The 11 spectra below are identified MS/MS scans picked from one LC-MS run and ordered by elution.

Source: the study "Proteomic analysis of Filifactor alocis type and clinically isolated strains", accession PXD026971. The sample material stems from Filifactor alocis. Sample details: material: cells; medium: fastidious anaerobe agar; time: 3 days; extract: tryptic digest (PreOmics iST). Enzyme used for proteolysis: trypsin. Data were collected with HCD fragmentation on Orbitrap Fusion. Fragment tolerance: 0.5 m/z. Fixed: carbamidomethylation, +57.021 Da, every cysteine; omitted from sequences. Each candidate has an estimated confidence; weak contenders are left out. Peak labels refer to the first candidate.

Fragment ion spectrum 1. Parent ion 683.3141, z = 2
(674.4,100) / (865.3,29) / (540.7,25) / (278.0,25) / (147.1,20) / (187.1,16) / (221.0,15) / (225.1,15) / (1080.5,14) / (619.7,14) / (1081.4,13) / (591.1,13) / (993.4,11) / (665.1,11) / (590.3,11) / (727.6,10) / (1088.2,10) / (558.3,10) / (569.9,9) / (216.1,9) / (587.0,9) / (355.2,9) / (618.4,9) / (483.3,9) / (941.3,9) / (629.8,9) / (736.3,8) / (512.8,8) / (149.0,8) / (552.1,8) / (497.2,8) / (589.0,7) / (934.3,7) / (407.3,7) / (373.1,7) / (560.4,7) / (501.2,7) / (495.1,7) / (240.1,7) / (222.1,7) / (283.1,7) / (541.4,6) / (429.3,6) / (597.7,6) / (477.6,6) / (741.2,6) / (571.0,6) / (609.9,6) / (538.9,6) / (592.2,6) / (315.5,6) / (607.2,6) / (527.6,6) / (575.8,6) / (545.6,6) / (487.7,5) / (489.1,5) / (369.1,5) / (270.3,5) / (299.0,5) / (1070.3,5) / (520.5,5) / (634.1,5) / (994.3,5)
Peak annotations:
* 147.1 = y1
* 278.0 = y2
* 607.2 = y5
* 736.3 = y6
* 865.3 = y7
* 993.4 = y8
* 497.2 = y8^2+
* 1080.5 = y9
* 540.7 = y9^2+
* 187.1 = b2
* 373.1 = b4
* 501.2 = b5
* 355.2 = b4-H2O
* 483.3 = b5-H2O
* 741.2 = b7-H2O
* 941.3 = b9-H2O
* 590.3 = y10^2+ or y5-NH3
* 674.4 = precursor-H2O^2+
* 994.3 = y8 isotope
Rank 1: EGVSKEEAEEMK (high)
Modified residues: none; Chemical formula: C55H92N14O24S; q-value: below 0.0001

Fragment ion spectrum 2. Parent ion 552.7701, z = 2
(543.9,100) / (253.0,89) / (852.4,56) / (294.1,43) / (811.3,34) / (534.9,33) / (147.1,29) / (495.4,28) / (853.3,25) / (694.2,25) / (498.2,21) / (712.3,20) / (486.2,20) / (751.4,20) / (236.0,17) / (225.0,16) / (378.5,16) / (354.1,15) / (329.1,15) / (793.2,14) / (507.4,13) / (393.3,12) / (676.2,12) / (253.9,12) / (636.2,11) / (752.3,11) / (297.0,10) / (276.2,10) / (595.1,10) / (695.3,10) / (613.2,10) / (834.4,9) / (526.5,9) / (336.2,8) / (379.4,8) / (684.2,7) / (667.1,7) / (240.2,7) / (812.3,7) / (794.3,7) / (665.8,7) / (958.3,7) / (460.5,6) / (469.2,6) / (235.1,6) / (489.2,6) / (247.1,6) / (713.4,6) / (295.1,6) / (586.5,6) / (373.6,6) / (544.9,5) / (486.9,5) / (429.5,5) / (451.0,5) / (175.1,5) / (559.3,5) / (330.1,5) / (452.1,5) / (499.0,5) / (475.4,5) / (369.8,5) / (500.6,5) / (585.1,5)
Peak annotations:
* 147.1 = y1
* 294.1 = y2
* 393.3 = y3
* 636.2 = y6
* 751.4 = y7
* 852.4 = y8
* 495.4 = y9^2+
* 253.0 = b2
* 354.1 = b3
* 469.2 = b4
* 613.2 = b6
* 712.3 = b7
* 811.3 = b8
* 958.3 = b9
* 276.2 = y2-H2O
* 834.4 = y8-H2O
* 235.1 = b2-H2O
* 336.2 = b3-H2O
* 451.0 = b4-H2O
* 595.1 = b6-H2O
* 694.2 = b7-H2O
* 793.2 = b8-H2O
* 225.0 = a2
* 498.2 = a5
* 684.2 = a7
* 543.9 = precursor-H2O^2+
* 695.3 = b7-H2O isotope
* 713.4 = b7 isotope
* 752.3 = y7 isotope
* 794.3 = b8-H2O isotope
* 812.3 = b8 isotope
* 853.3 = y8 isotope
Rank 1: DHTDGSVVFK (high)
Modified residues: none; Chemical formula: C48H73N13O17; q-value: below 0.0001

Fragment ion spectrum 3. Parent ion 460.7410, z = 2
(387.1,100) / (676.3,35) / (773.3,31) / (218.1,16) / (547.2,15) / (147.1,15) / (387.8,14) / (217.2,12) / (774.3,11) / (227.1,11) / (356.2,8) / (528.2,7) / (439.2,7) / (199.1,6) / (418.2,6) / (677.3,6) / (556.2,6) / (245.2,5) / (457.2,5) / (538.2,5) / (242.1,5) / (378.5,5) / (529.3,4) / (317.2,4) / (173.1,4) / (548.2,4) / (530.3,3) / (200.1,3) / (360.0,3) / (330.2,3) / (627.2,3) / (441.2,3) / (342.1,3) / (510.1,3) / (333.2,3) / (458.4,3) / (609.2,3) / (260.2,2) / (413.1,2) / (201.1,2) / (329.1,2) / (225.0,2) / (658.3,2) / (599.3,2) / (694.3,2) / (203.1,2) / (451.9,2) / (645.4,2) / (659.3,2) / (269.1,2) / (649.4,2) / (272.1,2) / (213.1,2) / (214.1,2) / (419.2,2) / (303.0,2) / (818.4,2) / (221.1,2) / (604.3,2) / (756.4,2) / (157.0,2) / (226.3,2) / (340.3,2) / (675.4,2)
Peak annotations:
* 147.1 = y1
* 218.1 = y2
* 317.2 = y3
* 418.2 = y4
* 547.2 = y5
* 676.3 = y6
* 773.3 = y7
* 387.1 = y7^2+
* 245.2 = b2
* 658.3 = y6-H2O
* 227.1 = b2-H2O
* 356.2 = b3-H2O
* 217.2 = a2
* 419.2 = y4 isotope
* 548.2 = y5 isotope
* 677.3 = y6 isotope
Rank 1: FPEETVAK (high)
Modified residues: none; Chemical formula: C42H65N9O14; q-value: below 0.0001

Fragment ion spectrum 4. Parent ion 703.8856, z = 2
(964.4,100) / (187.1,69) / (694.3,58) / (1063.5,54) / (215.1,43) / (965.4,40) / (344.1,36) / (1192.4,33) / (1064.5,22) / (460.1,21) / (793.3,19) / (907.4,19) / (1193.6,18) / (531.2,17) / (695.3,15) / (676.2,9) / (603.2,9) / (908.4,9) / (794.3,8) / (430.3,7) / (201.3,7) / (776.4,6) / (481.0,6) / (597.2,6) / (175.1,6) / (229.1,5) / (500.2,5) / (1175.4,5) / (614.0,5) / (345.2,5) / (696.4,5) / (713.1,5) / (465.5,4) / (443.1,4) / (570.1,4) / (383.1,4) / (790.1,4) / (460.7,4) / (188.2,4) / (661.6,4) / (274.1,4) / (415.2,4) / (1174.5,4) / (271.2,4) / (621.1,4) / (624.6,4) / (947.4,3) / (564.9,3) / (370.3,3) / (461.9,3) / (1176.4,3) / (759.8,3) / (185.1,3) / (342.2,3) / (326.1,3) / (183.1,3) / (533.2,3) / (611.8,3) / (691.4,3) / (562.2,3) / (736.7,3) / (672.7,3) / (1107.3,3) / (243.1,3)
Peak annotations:
* 175.1 = y1
* 274.1 = y2
* 430.3 = y4
* 531.2 = y5
* 694.3 = y6
* 793.3 = y7
* 907.4 = y8
* 964.4 = y9
* 1063.5 = y10
* 1192.4 = y11
* 215.1 = b2
* 344.1 = b3
* 443.1 = b4
* 500.2 = b5
* 676.2 = y6-H2O
* 776.4 = y7-NH3
* 947.4 = y9-NH3
* 1174.5 = y11-H2O
* 1175.4 = y11-NH3
* 326.1 = b3-H2O
* 597.2 = b6-NH3
* 187.1 = a2
* 415.2 = a4
* 794.3 = y7 isotope
* 908.4 = y8 isotope
* 965.4 = y9 isotope
* 1064.5 = y10 isotope
* 1176.4 = y11-NH3 isotope
* 1193.6 = y11 isotope
Rank 1: TLEVGNVYTGVVR (high)
Modified residues: none; Chemical formula: C62H103N17O20; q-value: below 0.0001

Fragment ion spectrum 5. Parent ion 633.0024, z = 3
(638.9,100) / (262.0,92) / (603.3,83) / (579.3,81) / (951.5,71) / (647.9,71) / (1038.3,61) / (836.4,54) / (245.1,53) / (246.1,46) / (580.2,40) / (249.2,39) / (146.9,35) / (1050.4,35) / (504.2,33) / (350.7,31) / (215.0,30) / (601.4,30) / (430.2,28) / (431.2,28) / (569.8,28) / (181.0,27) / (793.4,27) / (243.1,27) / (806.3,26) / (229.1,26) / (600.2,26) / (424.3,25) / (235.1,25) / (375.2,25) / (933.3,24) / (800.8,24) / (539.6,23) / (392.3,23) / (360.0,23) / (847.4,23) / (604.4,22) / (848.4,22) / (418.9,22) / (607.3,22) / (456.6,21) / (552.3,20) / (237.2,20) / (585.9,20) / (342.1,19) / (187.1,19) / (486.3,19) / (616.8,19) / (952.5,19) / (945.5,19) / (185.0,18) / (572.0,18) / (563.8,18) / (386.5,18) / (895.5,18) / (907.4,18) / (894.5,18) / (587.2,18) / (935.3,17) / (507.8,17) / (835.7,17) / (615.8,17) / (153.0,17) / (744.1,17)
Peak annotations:
* 146.9 = y1
* 579.3 = y5
* 793.4 = y7
* 894.5 = y8
* 951.5 = y9
* 1050.4 = y10
* 647.9 = y12^2+
* 262.0 = b2
* 375.2 = b3
* 504.2 = b4
* 847.4 = b7
* 229.1 = y2-NH3
* 603.3 = b11^2+ or b5
* 580.2 = y5 isotope
* 952.5 = y9 isotope
Rank 1: NM[Oxidation]IEVPM[Oxidation]VGTTIPHVVK (high)
Modified residues: oxidation on M2 and oxidation on M7; Chemical formula: C83H141N21O25S2; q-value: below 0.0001

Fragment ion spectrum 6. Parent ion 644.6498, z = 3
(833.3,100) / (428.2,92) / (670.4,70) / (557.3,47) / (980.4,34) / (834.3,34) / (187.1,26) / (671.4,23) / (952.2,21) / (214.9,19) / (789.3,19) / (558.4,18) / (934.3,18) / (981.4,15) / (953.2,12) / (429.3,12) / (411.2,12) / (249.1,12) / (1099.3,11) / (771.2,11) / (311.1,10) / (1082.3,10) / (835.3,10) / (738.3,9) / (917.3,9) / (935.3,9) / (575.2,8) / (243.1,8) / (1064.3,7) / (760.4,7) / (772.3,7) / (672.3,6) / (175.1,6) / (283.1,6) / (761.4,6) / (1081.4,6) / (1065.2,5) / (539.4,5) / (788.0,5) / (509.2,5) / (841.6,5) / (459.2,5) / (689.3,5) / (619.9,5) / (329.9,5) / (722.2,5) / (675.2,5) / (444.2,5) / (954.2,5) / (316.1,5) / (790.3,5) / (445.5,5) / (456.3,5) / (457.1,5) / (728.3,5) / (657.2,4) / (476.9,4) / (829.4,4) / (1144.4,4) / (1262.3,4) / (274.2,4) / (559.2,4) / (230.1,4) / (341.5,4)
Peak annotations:
* 175.1 = y1
* 274.2 = y2
* 428.2 = y4
* 557.3 = y5
* 670.4 = y6
* 833.3 = y7
* 980.4 = y8
* 316.1 = b3
* 444.2 = b4
* 675.2 = b6
* 789.3 = b7
* 952.2 = b8
* 476.9 = b8^2+
* 1099.3 = b9
* 1262.3 = b10
* 411.2 = y4-NH3
* 657.2 = b6-H2O
* 771.2 = b7-H2O
* 934.3 = b8-H2O
* 1081.4 = b9-H2O
* 1082.3 = b9-NH3
* 187.1 = a2
* 214.9 = b2 or y4^2+
* 429.3 = y4 isotope
* 558.4 = y5 isotope
* 671.4 = y6 isotope
* 790.3 = b7 isotope
* 834.3 = y7 isotope
* 935.3 = b8-H2O isotope
* 953.2 = b8 isotope
* 981.4 = y8 isotope
Rank 1: TLTQCANYFYIEPGVR (high)
Modified residues: only the fixed ones; Chemical formula: C87H130N22O26S; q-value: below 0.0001

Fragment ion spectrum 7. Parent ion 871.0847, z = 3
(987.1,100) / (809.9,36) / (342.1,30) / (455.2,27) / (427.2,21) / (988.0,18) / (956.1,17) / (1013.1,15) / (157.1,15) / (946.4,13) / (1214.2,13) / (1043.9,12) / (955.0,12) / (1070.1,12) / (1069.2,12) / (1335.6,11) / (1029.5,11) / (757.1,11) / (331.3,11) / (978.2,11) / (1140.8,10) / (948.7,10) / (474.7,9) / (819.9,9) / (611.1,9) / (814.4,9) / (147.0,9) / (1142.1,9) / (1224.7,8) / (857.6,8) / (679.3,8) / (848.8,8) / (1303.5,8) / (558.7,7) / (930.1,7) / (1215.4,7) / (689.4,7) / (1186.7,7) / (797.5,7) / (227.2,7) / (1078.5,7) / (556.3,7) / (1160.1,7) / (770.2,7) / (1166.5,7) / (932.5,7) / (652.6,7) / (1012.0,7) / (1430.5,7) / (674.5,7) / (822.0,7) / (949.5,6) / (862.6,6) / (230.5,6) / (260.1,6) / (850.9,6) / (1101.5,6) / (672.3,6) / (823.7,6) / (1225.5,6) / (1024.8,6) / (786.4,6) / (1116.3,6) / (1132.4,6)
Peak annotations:
* 147.0 = y1
* 260.1 = y2
* 331.3 = y3
* 948.7 = y8
* 474.7 = y8^2+
* 1224.7 = y10
* 757.1 = y13^2+
* 987.1 = y17^2+
* 1043.9 = y18^2+
* 1214.2 = y21^2+
* 809.9 = y21^3+
* 1140.8 = b20^2+
* 427.2 = y4-NH3
* 978.2 = y17-H2O^2+
* 157.1 = a2
* 949.5 = y8 isotope
* 1225.5 = y10 isotope
Rank 1: AIPEDIPSEFNSSFEYGM[Oxidation]HLALK (fairly high)
Modified residues: oxidation on M18; Chemical formula: C118H175N27O38S; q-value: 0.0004

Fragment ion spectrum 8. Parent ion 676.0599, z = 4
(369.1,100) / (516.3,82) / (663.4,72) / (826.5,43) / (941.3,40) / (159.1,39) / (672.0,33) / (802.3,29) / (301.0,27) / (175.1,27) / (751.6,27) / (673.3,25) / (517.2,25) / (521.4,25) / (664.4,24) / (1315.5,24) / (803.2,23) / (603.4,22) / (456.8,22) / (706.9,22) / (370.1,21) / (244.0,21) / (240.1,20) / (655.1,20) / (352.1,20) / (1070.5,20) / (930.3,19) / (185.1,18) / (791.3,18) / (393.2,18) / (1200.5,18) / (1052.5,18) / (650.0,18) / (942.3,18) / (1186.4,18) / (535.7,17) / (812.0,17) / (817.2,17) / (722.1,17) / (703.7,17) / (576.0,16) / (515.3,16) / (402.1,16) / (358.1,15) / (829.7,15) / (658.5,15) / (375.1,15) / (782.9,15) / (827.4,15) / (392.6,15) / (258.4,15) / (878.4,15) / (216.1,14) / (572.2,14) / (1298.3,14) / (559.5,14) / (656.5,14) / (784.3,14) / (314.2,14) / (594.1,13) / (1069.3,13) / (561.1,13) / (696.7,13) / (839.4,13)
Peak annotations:
* 175.1 = y1
* 369.1 = y3
* 185.1 = y3^2+
* 516.3 = y4
* 663.4 = y5
* 826.5 = y6
* 941.3 = y7
* 1069.3 = y8
* 1200.5 = y9
* 301.0 = b2
* 402.1 = b3
* 515.3 = b4
* 572.2 = b5
* 673.3 = b6
* 802.3 = b7
* 930.3 = b8
* 1186.4 = b10
* 594.1 = b10^2+
* 1315.5 = b11
* 658.5 = b11^2+
* 751.6 = b12^2+
* 817.2 = b13^2+
* 352.1 = y3-NH3
* 1052.5 = y8-NH3
* 784.3 = b7-H2O
* 159.1 = immonium W
* 370.1 = y3 isotope
* 517.2 = y4 isotope
* 664.4 = y5 isotope
* 827.4 = y6 isotope
* 942.3 = y7 isotope
Rank 1: HYTLGTEQQQEWMQDYFFPPR (high)
Modified residues: none; Chemical formula: C124H169N31O36S; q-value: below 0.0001

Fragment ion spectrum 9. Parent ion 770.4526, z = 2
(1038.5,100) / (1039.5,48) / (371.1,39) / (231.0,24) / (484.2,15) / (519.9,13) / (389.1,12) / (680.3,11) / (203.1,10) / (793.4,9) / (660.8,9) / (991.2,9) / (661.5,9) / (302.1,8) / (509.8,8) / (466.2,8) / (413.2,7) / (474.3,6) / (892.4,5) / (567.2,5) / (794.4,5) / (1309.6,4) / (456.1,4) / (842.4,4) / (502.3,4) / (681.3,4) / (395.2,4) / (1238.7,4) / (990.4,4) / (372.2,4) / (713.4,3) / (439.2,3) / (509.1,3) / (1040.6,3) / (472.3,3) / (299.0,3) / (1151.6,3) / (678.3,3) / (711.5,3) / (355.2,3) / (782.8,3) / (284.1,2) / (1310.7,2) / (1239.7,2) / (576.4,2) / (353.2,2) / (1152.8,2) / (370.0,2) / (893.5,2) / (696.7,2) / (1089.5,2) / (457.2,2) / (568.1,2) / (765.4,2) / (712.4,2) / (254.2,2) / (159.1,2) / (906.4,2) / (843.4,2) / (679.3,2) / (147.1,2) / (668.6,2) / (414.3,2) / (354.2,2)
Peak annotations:
* 147.1 = y1
* 472.3 = y4
* 713.4 = y6
* 842.4 = y7
* 1038.5 = y9
* 519.9 = y9^2+
* 1151.6 = y10
* 576.4 = y10^2+
* 1238.7 = y11
* 1309.6 = y12
* 231.0 = b2
* 302.1 = b3
* 389.1 = b4
* 502.3 = b5
* 284.1 = b3-H2O
* 371.1 = b4-H2O
* 484.2 = b5-H2O
* 680.3 = b7-H2O
* 203.1 = a2
* 474.3 = a5
* 372.2 = b4-H2O isotope
* 681.3 = b7-H2O isotope
* 843.4 = y7 isotope
* 1039.5 = y9 isotope
* 1152.8 = y10 isotope
* 1239.7 = y11 isotope
* 1310.7 = y12 isotope
Rank 1: TEASIPVELQLIVK (high)
Modified residues: none; Chemical formula: C70H122N16O22; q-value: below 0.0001

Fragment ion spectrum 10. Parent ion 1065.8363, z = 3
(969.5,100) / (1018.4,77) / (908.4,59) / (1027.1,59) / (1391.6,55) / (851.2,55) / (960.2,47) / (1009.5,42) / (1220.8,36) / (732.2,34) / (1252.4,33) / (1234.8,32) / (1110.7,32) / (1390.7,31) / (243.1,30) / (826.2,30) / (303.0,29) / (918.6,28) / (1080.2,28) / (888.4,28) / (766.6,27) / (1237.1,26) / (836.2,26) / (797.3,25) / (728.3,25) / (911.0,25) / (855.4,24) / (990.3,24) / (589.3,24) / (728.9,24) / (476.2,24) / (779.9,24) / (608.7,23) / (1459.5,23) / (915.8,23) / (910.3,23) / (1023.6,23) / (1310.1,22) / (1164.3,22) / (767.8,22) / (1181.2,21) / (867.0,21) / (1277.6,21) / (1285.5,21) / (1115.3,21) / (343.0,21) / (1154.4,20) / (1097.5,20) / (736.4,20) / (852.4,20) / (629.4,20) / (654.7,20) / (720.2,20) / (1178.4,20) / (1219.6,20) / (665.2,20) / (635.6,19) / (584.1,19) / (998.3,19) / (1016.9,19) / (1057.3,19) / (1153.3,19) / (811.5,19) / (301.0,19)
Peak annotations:
* 476.2 = y4
* 589.3 = y5
* 851.2 = y7
* 908.4 = y8
* 1009.5 = y9
* 855.4 = b7
* 1018.4 = b8
* 1115.3 = b9
* 608.7 = b10^2+
* 1390.7 = b12
* 915.8 = b16^2+
* 1097.5 = b9-H2O
* 1285.5 = b11-H2O
* 1252.4 = y11 or y22^2+
* 852.4 = y7 isotope
Rank 1: RMYLAGYYPTSSPEDVIENTGFDIDVSR (fairly high)
Modified residues: none; Chemical formula: C141H211N35O48S; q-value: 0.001

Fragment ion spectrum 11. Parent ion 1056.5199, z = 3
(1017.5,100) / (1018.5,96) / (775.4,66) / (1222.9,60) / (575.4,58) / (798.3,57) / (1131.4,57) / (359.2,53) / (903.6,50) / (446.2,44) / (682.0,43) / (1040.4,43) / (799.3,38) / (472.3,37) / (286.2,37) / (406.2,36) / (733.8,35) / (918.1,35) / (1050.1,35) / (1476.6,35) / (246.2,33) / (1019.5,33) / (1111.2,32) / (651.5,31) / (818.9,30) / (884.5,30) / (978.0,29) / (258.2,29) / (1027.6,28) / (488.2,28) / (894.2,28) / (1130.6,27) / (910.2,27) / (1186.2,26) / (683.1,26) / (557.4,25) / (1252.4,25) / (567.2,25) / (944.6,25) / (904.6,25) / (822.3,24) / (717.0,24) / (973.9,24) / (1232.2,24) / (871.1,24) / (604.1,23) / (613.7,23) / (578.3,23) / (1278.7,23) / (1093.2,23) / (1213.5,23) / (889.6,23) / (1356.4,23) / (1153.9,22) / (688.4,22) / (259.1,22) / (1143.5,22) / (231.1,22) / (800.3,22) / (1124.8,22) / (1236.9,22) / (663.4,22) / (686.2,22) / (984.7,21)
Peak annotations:
* 246.2 = y2
* 359.2 = y3
* 446.2 = y4
* 575.4 = y5
* 688.4 = y6
* 775.4 = y7
* 903.6 = y8
* 1017.5 = y9
* 1130.6 = y10
* 286.2 = b3
* 472.3 = b5
* 798.3 = b8
* 1040.4 = b10
* 567.2 = b6-H2O
* 258.2 = a3
* 884.5 = a9
* 557.4 = y5-H2O or a6
* 799.3 = b8 isotope
* 904.6 = y8 isotope
Rank 1: ALTEGLNVNQTQEEFDTM[Oxidation]LNQSIESIVK (fairly high)
Modified residues: oxidation on M18; Chemical formula: C134H219N35O51S; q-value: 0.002